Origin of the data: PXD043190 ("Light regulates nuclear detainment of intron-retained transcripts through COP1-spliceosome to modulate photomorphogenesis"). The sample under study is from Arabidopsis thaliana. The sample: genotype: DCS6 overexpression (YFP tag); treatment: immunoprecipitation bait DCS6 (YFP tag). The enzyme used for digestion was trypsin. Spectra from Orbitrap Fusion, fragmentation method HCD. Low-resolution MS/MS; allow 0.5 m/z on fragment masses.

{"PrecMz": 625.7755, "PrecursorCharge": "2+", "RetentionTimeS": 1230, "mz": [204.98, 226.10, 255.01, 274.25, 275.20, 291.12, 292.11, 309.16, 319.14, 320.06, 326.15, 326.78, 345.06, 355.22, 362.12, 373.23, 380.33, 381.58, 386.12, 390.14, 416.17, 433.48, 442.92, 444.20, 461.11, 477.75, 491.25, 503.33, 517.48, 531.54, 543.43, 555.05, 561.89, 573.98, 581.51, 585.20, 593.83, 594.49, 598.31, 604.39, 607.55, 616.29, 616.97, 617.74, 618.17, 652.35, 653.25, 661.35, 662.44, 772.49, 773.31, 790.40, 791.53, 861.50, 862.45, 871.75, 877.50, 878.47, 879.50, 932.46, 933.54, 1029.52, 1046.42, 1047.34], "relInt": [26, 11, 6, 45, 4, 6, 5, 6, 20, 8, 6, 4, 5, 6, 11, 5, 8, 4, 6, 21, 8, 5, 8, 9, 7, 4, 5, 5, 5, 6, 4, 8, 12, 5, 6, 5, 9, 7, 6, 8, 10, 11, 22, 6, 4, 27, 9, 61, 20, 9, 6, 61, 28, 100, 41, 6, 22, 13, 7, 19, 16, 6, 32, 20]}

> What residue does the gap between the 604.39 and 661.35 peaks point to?
Here the gap is 56.96, a match for glycine (G) with its residue mass of 57.02.

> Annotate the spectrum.
- y2 +VR, 274.25
- y5 +NTD, 604.39
- y6 +G, 661.35
- y7 +E, 790.40
- y8 +A, 861.50
- y9 +A, 932.46
- y10 +N, 1046.42
- b2 +GM[Oxidation], 204.98
- b3 +N, 319.14
- b4 +A, 390.14
- b5 +A, 461.11
- y10-NH3, 1029.52
- b4-NH3, 373.23
- b5-NH3, 444.20
- a3, 291.12
- a4, 362.12
- precursor-H2O++, 616.97
- y6 isotope, 662.44
- y7 isotope, 791.53
- y10 isotope, 1047.34

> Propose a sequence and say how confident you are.
GM[Oxidation]NAAEGNTDVR
Chance of being right: 0.99